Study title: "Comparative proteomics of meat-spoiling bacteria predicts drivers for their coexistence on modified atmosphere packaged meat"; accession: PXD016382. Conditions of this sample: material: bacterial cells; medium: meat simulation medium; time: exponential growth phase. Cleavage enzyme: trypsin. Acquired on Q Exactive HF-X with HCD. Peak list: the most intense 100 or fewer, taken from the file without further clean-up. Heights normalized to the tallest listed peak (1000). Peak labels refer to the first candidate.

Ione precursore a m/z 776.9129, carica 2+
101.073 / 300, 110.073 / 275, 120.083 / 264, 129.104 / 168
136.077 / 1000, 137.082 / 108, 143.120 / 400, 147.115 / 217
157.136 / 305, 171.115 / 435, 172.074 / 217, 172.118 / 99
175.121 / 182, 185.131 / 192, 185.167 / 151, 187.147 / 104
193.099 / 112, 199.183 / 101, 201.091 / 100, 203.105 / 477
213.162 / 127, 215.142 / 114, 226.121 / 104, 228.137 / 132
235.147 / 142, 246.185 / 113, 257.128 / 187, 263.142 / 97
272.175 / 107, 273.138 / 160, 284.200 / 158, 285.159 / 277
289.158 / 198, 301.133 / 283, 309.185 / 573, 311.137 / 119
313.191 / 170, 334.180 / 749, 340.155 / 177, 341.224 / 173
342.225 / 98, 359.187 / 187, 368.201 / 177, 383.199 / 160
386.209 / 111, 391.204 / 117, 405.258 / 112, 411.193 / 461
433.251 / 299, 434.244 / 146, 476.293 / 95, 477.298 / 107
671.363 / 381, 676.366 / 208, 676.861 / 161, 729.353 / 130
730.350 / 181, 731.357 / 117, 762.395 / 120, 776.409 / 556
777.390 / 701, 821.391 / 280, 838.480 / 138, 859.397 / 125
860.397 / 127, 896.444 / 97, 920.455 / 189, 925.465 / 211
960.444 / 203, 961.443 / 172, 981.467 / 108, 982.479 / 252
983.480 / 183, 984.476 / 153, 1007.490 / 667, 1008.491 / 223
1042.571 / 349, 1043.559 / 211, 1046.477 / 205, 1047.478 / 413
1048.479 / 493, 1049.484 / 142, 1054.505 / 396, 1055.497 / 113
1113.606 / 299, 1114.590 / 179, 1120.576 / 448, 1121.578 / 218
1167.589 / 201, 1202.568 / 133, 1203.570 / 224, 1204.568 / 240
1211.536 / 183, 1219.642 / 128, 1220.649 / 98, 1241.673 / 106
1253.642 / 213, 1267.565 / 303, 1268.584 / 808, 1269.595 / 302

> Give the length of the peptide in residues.
Number of residues: 14.

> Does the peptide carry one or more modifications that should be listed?
No modifications to list.

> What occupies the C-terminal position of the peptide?
Lysine, K.

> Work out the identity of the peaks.
147.12: y1 +K
821.39: y7
411.19: y7^2
920.46: y8 +V
1007.49: y9 +S
1120.58: y10 +L
1219.64: y11 +V
171.12: b2 +GI
334.18: b3 +Y
433.25: b4 +V
129.10: y1-H2O
143.12: a2
110.07: imm H
120.08: imm F
136.08: imm Y
137.08: imm Y+i
172.12: b2+i
1008.49: y9+i
1121.58: y10+i
1220.65: y11+i

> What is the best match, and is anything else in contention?
GIYVLSVSDTSHFK, firm
Another precursor seems to contribute: ALQQAGFTNYTIVK (2+), giving b2 185.13, y2 246.19, b3 313.19, y7 838.48, y9 1042.57, y10 1113.61, y11 1241.67